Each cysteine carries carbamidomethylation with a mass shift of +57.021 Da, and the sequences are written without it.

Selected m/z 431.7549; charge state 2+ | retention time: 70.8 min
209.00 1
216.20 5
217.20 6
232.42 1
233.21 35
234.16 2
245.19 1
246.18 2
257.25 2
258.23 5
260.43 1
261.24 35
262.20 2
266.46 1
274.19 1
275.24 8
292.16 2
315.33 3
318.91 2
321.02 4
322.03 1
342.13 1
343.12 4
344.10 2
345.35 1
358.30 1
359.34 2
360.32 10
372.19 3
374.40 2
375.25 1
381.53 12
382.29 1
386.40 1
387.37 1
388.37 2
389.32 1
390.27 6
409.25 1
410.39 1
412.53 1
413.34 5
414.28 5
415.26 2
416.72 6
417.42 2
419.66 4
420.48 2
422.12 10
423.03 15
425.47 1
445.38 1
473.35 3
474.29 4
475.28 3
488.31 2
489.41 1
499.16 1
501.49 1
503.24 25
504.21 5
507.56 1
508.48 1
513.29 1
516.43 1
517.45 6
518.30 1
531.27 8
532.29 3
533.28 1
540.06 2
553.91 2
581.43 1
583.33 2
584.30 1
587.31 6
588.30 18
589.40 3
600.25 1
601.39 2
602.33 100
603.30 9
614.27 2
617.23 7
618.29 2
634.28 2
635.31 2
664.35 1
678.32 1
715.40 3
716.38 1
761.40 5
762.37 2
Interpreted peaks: y2 275.24; y3 390.27; y4 503.24; y5 602.33; y6 715.40; b2 261.24; b3 360.32; b4 473.35; b5 588.30; y2-H2O 257.25; y2-NH3 258.23; y3-H2O 372.19; a2 233.21; precursor-H2O++ 423.03; y4 M+1 504.21; b5 M+1 589.40; y5 M+1 603.30
Possible peptides:
  FLVLDQK, 99%
Mods: none
Calculated mass: 861.4960 Da
Precursor mass error: -0.9 ppm
Precursor neutral mass: 861.495 Da
Residues the ladder does not order: Q6-K7

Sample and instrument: Sample source (organism): Magallana gigas. Conditions of this sample: material: gill mitochondria; extract: phosphoprotein-enriched mitochondrial proteins. Enzyme used for proteolysis: trypsin. How were the ions fragmented? By CID. Fragment tolerance: 0.5 m/z.